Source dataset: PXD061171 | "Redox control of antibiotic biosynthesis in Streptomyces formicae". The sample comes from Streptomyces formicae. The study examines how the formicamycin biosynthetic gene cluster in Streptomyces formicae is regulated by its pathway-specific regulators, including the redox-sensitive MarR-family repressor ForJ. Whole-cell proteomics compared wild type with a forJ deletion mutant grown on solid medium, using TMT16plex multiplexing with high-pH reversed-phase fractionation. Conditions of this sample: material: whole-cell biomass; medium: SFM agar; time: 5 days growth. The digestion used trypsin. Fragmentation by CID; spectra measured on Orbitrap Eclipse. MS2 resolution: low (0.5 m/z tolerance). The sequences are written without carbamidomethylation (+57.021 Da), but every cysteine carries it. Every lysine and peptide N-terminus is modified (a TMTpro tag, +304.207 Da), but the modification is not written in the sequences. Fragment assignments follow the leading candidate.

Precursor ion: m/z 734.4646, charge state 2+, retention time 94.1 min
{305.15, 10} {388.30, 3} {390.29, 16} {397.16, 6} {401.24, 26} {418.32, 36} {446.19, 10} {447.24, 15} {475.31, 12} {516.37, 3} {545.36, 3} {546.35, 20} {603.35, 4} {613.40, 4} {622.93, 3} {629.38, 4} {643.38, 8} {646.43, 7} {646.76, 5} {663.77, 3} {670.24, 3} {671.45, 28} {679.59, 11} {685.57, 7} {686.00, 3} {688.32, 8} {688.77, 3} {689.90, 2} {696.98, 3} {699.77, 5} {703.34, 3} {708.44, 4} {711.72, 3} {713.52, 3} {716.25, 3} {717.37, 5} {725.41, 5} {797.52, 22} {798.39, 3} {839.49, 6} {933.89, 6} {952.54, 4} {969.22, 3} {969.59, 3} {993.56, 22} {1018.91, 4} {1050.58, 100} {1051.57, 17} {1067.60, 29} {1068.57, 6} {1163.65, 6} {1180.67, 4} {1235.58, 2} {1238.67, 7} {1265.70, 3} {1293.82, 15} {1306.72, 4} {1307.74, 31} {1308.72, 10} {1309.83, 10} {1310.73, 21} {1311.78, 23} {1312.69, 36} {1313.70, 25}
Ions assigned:
- 401.24: y3 +LIR
- 516.37: y4 +D
- 629.38: y5 +L
- 797.52: y7 +PA
- 993.56: y9 +PV
- 1050.58: y10 +G
- 418.32: b1 +I
- 475.31: b2 +G
- 671.45: b4 +PV
- 839.49: b6 +PA
- 952.54: b7 +L
- 1067.60: b8 +D
- 1180.67: b9 +L
- 1293.82: b10 +I
- 390.29: a1
- 447.24: a2
- 643.38: a4
- 725.41: precursor-H2O^2
- 798.39: y7 13C
- 1051.57: y10 13C
- 1068.57: b8 13C
Interpretation: IGPVPALDLIR
Assignment confidence: 99%
Modifications: only the fixed ones; Intensity explained: 53%; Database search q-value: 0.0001; Protein: Putative septum site-determining protein (KY5_5138, A0A291QF65); Location: 65-75; Precursor neutral mass: 1466.915 Da; Order taken from the database: P3-V4, P5-A6